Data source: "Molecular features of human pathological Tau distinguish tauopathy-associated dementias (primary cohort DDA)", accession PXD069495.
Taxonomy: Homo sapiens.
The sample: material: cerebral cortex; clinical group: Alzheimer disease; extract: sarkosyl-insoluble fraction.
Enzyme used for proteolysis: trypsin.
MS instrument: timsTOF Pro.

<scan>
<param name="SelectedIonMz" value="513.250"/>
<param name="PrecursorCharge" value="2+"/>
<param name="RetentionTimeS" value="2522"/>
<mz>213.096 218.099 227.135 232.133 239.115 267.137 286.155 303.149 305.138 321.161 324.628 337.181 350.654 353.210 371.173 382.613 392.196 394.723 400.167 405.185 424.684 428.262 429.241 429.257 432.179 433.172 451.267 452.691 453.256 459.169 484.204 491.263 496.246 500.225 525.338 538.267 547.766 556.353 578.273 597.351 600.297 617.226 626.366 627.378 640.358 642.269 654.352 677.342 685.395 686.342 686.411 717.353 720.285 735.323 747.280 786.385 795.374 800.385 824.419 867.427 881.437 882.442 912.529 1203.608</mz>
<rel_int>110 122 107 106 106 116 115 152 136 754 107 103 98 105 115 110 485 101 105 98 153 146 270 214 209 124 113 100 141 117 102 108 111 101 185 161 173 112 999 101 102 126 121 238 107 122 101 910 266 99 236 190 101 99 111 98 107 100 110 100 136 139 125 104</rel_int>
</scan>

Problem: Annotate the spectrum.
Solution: 303.15 -> y2-H2O | 321.16 -> y2 | 392.20 -> y3 | 578.27 -> y4 | 677.34 -> y5 | 824.42 -> y6 | 881.44 -> y7 | 882.44 -> y7+i

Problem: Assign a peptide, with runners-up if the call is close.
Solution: SGGFVWAC[Propionamide]K - 0.99

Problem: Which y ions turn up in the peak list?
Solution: y2, y3, y4, y5, y6 and y7.